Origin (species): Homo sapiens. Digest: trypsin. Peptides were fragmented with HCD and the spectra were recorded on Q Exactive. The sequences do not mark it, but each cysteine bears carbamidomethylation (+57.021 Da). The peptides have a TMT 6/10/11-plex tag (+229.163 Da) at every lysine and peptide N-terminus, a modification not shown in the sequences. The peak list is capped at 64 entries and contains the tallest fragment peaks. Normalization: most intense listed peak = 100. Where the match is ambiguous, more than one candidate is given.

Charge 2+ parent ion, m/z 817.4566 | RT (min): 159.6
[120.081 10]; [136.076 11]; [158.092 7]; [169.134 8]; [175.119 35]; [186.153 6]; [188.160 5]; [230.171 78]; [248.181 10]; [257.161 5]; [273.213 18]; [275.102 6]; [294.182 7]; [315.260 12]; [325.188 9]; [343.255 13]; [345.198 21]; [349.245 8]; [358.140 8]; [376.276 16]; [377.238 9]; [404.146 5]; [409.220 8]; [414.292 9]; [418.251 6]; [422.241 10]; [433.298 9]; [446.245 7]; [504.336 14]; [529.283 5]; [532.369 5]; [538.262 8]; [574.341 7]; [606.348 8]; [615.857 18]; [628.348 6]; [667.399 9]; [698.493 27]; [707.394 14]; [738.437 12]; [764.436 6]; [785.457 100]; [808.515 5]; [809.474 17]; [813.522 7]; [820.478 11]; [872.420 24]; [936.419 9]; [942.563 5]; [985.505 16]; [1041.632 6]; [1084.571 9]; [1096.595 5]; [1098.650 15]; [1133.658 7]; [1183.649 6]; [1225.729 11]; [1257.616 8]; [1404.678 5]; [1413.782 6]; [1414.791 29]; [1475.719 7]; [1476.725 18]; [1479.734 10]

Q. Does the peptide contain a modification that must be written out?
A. Modified: yes (oxidation on M3).

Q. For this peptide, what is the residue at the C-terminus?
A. That is arginine (R).

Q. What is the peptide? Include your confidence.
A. DTM[Oxidation]VEDLVVLVR
Conf.: 99%

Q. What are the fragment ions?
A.
y1-NH3: 158.09
y1: 175.12
whole tag: 230.17
y2-NH3: 257.16
b1: 345.20
a2: 418.25
b2: 446.25
b3-CH4SO: 529.28
b4-CH4SO: 628.35
y6: 698.49
prec-CH4SO++: 785.46
y7: 813.52
b6-CH4SO: 872.42
b6: 936.42
y8: 942.56
b7-CH4SO: 985.51
y9: 1041.63
b8-CH4SO: 1084.57
b9-CH4SO: 1183.65
Probably co-isolated: FTGATIFEEYAR [z=2] - y3 409.22, y4 538.26, b4 606.35, b5 707.39, b6 820.48, b8 1096.60, y11 1257.62